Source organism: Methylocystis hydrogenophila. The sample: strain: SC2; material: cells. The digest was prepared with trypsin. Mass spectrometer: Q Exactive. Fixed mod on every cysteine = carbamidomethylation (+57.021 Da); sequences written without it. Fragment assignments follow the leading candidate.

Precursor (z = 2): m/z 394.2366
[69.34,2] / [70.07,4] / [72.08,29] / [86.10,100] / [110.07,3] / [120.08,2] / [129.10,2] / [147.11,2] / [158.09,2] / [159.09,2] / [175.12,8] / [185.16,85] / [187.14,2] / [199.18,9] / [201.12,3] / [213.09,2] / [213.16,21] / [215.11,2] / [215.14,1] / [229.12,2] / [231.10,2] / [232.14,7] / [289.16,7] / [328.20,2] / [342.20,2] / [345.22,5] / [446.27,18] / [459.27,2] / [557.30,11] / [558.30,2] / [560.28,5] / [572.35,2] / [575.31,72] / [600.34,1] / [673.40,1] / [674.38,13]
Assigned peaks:
- L/I immonium, 86.10
- a2, 185.16
- y5, 575.31
- V immonium, 72.08
- b2, 213.16
- y4, 446.27
- y6, 674.38
- y5-H2O, 557.30
- y1, 175.12
- y2, 232.14
- y3, 345.22
- VE-CO internal, 201.12
- TL-CO internal, 187.14
- y3-NH3, 328.20
- VE internal, 229.12
- y1-NH3, 158.09
- ET-H2O internal, 213.09
- y2-NH3, 215.11
- ET internal, 231.10
- b3, 342.20
- TL internal, 215.14
Top candidate: LVETLGR
P(correct): 99%
Other possibilities: none in contention
Formula: C34H62N10O11; Calculated mass: 786.4600 Da; Mass error: -1.7 ppm; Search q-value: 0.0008; Measured neutral mass: 786.459 Da; Order not fixed by the main ion series: none